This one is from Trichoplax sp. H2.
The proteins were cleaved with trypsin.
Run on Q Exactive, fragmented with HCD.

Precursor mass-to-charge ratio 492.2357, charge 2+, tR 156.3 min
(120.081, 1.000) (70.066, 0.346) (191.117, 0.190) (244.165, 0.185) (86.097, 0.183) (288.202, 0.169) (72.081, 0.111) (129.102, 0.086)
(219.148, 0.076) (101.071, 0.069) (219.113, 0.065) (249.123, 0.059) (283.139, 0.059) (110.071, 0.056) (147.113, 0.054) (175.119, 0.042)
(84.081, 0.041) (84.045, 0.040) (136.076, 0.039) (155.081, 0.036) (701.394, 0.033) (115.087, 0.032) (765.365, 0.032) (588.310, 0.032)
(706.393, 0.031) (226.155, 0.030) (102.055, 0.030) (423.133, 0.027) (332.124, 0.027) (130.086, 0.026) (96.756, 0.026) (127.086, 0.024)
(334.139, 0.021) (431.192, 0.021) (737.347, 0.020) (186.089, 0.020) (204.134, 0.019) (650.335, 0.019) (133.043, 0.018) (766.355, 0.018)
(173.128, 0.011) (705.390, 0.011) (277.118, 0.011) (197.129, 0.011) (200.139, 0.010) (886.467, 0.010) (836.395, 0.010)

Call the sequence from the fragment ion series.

Given a precursor m/z of 492.2357 and a charge of 2+, the neutral mass equals 982.457 Da.

y series | from C-terminus | start H2O + H+ (19.018):
y1 147.113: +128.095 = K
y2 244.165: +97.052 = P
y 650.335: +406.170 = a gap, not read here
y 765.365: +115.030 = D
y 836.395: +71.030 = A
Delta mass, final y ion to intact peptide (MH+): 147.07 = F

We read the b series from the N-terminus, starting from a proton (1.007):
b2 219.113: +218.106 = perhaps A + F (order unknown)
b3 334.139: +115.026 = D

That gives FAD[406.170]PK; these steps do not settle the rest.

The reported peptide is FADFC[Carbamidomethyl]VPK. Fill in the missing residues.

406.170 = FC[Carbamidomethyl]V (calculated 406.167)
Whole peptide: calculated 982.458 Da, measured 982.457.

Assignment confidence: firm
Fragment annotation: 70.066 (P immonium), 72.081 (V immonium), 84.081 (K-NH3 immonium), 120.081 (F immonium), 129.102 (y1-H2O), 130.086 (y1-NH3), 133.043 (C(cam) immonium), 147.113 (y1), 191.117 (a2), 197.129 (int VP), 219.113 (b2), 226.155 (y2-H2O), 244.165 (y2), 334.139 (b3), 423.133 (int DFC[Carbamidomethyl]), 650.335 (y5), 765.365 (y6), 836.395 (y7)